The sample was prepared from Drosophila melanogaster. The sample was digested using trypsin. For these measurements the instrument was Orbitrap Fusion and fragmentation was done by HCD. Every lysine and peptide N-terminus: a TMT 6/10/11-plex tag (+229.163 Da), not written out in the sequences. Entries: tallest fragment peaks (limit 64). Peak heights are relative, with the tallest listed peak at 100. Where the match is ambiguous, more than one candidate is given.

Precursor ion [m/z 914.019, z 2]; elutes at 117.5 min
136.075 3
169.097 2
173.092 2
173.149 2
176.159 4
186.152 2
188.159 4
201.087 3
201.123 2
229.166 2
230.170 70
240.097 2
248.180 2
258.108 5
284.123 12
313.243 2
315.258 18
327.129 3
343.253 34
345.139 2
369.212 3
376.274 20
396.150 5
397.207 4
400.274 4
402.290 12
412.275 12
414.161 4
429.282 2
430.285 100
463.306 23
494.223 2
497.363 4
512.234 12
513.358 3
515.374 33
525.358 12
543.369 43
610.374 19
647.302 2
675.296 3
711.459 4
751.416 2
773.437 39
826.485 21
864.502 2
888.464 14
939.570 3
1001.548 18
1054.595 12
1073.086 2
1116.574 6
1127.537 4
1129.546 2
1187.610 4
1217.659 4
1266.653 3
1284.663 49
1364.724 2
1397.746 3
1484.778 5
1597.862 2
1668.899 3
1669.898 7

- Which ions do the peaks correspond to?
  b2 = 430.285, whole tag = 230.170, y9 = 1284.663, b3 = 543.369, y4 = 773.437, b1 = 343.253, a3 = 515.374, y2 = 463.306, b6 = 826.485, y1 = 376.274, y3 = 610.374, y6 = 1001.548, a1 = 315.258, y5 = 888.464, b8 = 1054.595, b2-H2O = 412.275, a2 = 402.290, b3-H2O = 525.358, internal-PADID = 512.234, internal-PAD = 284.123, y7 = 1116.574, y11 = 1484.778, internal-IPAD = 397.207, y8 = 1187.610, b5 = 711.459, b9 = 1217.659, internal-PADIDY = 675.296, imm Y = 136.075, y10 = 1397.746, y9-H2O = 1266.653, internal-SIPA = 369.212, b7 = 939.570, b10 = 1364.724, internal-PA = 169.097, internal-SI = 201.123

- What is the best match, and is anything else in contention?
  LSIPADIDYFSK (0.99)

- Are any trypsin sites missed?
  Zero.

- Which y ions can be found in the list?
  y1, y2, y3, y4, y5, y6, y7, y8, y9, y10 and y11.

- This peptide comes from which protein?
  GH24245p (Dmel\CG4610, Q9W245), residues 601 to 612.